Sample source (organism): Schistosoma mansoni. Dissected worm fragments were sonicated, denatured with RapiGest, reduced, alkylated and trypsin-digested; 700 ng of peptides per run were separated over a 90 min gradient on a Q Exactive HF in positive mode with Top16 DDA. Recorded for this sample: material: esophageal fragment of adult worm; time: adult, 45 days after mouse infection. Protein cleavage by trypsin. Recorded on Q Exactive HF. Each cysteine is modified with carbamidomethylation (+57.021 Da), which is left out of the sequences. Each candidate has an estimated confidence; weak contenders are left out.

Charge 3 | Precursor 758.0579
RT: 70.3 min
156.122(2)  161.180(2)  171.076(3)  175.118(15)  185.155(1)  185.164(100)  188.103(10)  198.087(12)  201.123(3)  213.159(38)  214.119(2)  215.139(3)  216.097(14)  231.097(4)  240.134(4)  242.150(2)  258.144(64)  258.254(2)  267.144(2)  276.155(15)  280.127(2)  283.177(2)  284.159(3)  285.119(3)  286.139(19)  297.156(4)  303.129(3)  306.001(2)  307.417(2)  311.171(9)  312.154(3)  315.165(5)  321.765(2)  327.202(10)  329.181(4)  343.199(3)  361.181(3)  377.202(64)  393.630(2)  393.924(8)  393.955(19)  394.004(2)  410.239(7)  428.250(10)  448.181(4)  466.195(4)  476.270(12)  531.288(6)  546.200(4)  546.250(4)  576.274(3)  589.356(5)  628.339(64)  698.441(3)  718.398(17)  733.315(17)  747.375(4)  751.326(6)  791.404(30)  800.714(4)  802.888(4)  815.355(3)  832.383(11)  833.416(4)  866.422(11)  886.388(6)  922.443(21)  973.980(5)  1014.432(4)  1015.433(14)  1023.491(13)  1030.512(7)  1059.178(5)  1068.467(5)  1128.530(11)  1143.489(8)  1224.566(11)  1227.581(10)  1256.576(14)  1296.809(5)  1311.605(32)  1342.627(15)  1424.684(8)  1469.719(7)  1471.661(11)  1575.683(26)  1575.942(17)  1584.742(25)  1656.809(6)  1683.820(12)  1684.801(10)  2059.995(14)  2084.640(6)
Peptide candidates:
  LVNTLQADADRLEDELVTEK, secure, 99%
Modified residues: none | Chemical formula: C96H162N26O37 | Monoisotopic mass: 2271.1594 Da | Error: -3.3 ppm | Cleavages seen: 10 of 19 | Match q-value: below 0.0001 | Order not fixed by the main ion series: L1-V2, Q6-E13, E19-K20
Fragment ions: 276.155 [y2+], 377.202 [y3+], 476.270 [y4+], 589.356 [y5+], 718.398 [y6+], 833.416 [y7+], 866.422 [y15++], 2059.995 [y18+], 1030.512 [y18++], 213.159 [b2+], 327.202 [b3+], 428.250 [b4+], 1683.820 [b15+], 258.144 [y2-H2O+], 410.239 [b4-H2O+], 185.164 [a2+], 297.156 [internal VNT-H2O], 311.171 [internal NTL-H2O], 315.165 [internal VNT], 329.181 [internal NTL], 343.199 [internal TLQ]